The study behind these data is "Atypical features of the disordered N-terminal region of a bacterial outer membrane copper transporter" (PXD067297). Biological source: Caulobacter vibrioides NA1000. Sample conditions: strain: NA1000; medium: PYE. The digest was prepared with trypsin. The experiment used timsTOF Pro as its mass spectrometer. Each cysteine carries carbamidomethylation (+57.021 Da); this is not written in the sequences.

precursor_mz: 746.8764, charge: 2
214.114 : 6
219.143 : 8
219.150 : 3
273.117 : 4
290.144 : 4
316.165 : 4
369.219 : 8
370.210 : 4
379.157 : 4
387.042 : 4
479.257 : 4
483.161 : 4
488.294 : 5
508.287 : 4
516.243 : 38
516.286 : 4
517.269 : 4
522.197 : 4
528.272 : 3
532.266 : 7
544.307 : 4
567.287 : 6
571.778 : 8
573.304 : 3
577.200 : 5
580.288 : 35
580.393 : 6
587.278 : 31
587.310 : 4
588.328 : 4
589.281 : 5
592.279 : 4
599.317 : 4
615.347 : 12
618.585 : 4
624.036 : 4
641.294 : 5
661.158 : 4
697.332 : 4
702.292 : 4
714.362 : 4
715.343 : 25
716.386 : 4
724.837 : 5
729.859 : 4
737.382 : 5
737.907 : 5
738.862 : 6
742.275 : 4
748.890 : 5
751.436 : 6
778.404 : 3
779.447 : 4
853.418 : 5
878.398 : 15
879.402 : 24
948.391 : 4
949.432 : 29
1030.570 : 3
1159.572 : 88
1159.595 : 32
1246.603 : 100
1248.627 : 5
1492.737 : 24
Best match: FVSPIAYQAPQ(+0.98)DR
Match probability: 98%
Formula: C68H101N17O21
Monoisotopic mass: 1491.7358 Da
Mass error: +1.6 ppm
Bond coverage: 8 of 12
From protein: SCO1/SenC family protein (CCNA_03618, A0A0H3CC20)
Species: Caulobacter vibrioides
Residues whose order the peaks leave open: F1-V2, P4-I5, P10-Q11, D12-R13
Peaks accounted for: {"a2": 219.150, "y2-NH3": 273.117, "y2": 290.144, "b3-H2O": 316.165, "y4": 516.243, "b5": 544.307, "y10-NH3^2": 571.778, "int PIAYQ": 573.304, "y10^2": 580.288, "y5": 587.278, "b6": 615.347, "y6-H2O": 697.332, "y6": 715.343, "b7": 778.404, "y7": 878.398, "y8": 949.432, "y10": 1159.572, "y11": 1246.603, "prec": 1492.737}